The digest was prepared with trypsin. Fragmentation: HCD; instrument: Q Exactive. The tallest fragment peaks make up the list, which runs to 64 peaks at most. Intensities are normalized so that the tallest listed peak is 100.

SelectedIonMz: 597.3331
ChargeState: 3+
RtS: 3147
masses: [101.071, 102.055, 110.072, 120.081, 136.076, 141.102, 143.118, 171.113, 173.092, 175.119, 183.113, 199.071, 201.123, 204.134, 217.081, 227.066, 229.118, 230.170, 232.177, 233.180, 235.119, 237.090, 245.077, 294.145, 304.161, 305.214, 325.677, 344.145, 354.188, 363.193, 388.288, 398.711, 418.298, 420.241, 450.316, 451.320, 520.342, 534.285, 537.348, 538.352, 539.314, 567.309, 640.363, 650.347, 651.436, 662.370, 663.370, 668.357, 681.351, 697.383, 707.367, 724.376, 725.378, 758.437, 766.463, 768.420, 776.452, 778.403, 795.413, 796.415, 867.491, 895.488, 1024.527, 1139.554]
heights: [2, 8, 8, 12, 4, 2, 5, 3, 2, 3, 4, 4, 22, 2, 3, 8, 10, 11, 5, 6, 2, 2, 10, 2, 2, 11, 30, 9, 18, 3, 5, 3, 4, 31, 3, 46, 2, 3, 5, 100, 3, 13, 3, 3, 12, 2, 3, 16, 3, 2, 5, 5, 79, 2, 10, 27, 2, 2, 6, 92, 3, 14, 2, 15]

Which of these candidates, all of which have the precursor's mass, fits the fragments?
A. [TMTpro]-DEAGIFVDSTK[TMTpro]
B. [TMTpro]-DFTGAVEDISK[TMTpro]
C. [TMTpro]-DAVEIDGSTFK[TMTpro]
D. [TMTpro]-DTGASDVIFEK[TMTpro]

[TMTpro]-DFTGAVEDISK[TMTpro], labeled B.

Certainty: very high, 99%
What each peak is: 102.055 = immonium E, 120.081 = immonium F, 143.118 = internal-AV-CO, 171.113 = internal-AV, 183.113 = internal-IS-H2O, 201.123 = internal-IS, 217.081 = internal-ED-CO, 227.066 = internal-ED-H2O, 229.118 = internal-VE, 245.077 = internal-ED, 305.214 = whole tag, 344.145 = internal-VED, 420.241 = b1+, 451.320 = y1+, 520.342 = y2-H2O+, 538.352 = y2+, 539.314 = a2+, 567.309 = b2+, 640.363 = a3+, 650.347 = b3-H2O+, 651.436 = y3+, 668.357 = b3+, 697.383 = a4+, 707.367 = b4-H2O+, 725.378 = b4+, 766.463 = y4+, 768.420 = a5+, 778.403 = b5-H2O+, 796.415 = b5+, 867.491 = a6+, 895.488 = b6+, 1024.527 = b7+, 1139.554 = b8+